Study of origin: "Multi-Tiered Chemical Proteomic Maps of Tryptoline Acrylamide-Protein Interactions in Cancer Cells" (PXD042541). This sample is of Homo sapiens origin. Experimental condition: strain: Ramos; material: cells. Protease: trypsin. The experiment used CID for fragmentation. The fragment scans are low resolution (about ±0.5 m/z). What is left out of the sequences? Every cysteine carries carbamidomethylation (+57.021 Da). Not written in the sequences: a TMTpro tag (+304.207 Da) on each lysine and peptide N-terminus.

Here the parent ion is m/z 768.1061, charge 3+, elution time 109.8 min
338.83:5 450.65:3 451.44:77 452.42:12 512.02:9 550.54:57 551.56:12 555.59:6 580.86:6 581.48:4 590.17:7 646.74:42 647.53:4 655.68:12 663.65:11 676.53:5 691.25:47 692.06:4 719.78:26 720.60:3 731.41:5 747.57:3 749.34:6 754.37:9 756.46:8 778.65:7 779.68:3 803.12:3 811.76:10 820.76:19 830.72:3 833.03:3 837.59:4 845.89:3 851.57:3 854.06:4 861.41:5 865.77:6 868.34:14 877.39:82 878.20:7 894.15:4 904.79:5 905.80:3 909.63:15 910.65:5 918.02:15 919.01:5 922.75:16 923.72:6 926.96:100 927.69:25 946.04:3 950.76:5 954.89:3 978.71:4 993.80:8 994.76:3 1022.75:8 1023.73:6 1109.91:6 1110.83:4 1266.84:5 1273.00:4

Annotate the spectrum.
451.44 (y1 +K), 550.54 (y2 +V), 663.65 (y3 +I), 778.65 (y4 +D), 865.77 (y5 +S), 922.75 (y6 +G), 993.80 (y7 +A), 909.63 (b6), 1022.75 (b7 +L), 512.02 (b7^2), 555.59 (b8^2 +S), 655.68 (b10^2 +SL), 691.25 (b11^2 +A), 719.78 (b12^2 +G), 820.76 (b14^2 +SD), 877.39 (b15^2 +I), 926.96 (b16^2 +V), 646.74 (b10-H2O^2), 811.76 (b14-H2O^2), 868.34 (b15-H2O^2), 754.37 (y12^2 or b13-H2O^2), 452.42 (y1 isotope), 551.56 (y2 isotope), 779.68 (y4 isotope), 910.65 (b6 isotope), 923.72 (y6 isotope), 1023.73 (b7 isotope)

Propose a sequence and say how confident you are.
* SSSETILSSLAGSDIVK (99%)

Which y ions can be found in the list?
y1, y2, y3, y4, y5, y6 and y7.

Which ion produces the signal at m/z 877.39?
The signal at m/z 877.39 corresponds to b15^2, namely the first 15 residues (SSSETILSSLAGSDI), charge 2+.